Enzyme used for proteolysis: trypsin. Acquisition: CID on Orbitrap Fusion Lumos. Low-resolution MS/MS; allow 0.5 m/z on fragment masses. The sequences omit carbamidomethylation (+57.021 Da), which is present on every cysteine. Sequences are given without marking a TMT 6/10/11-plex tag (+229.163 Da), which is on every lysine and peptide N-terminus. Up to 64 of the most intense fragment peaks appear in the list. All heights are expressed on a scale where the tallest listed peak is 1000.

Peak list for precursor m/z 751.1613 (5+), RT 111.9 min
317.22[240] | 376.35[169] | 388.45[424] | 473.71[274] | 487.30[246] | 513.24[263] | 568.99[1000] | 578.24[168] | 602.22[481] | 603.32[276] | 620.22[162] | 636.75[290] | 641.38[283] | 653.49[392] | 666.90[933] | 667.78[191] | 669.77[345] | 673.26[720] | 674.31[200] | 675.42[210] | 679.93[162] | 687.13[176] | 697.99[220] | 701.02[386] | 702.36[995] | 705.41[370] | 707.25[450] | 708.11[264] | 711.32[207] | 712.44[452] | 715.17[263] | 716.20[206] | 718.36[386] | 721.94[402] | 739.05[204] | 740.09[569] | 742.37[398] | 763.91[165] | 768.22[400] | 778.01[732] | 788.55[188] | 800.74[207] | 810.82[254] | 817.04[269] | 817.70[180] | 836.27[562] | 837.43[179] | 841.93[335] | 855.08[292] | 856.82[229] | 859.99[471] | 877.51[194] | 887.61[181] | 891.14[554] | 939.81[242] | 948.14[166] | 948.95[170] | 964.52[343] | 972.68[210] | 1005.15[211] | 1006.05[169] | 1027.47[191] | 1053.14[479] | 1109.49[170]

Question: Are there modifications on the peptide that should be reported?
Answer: Yes; phosphorylation on S12 and phosphorylation on S15.

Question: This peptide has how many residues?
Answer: Residues: 32.

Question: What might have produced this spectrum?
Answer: APDPEGLARPVS(+79.97)PDS(+79.97)PEIISELQQYADVAAAR
Confidence: 98%

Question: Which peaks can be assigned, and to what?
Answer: y3 317.22, y5 487.30, b3 513.24, b9^2 568.99, y6 602.22, b11^2 666.90, y7 673.26, y7 M+1 674.31, y13^2 or a5 711.32, y8 836.27, y8 M+1 837.43, b15-H3PO4^2 891.14, b15^2 or b16-H3PO4^2 939.81, y9 964.52, b17^2 1053.14, b18^2 1109.49